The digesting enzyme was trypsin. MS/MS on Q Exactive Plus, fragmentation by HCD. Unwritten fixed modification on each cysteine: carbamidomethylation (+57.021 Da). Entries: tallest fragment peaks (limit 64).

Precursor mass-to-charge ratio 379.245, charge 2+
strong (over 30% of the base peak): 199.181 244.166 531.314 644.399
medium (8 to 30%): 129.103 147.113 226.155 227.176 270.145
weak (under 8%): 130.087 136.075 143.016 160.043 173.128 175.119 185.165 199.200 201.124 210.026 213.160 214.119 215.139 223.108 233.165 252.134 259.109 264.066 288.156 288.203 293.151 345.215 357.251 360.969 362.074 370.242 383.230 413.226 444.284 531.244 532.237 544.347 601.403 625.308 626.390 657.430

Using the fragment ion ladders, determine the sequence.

Taking the precursor at m/z 379.245 with its charge of 2+, we get a neutral mass of 756.475 Da.

Take water plus a proton (19.018) as the start and read the y series from the C-terminus:
y1 147.113: +128.095 = K
y2 244.166: +97.053 = P
y3 357.251: +113.085 = L/I
y4 444.284: +87.033 = S
y5 531.314: +87.030 = S
y6 644.399: +113.085 = L/I
From the last y ion up to MH+: 113.08 = L/I

The assignment is ILSSLPK, and calculation gives its mass as 756.475 Da. The ladders do not distinguish L from I.

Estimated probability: 0.85
Lower-ranked matches: LLSSLPK, probability 0.15
Fragment assignments (top candidate): 531.314 [y5], 244.166 [y2], 199.181 [a2], 644.399 [y6], 227.176 [b2], 129.103 [y1-H2O], 147.113 [y1], 226.155 [y2-H2O], 270.145 [int(LSS-H2O)], 370.242 [parent-H2O^2], 130.087 [y1-NH3], 173.128 [int(LS-CO)], 626.390 [y6-H2O], 357.251 [y3], 444.284 [y4], 201.124 [int(LS)], 288.156 [int(LSS)], 383.230 [b4-H2O]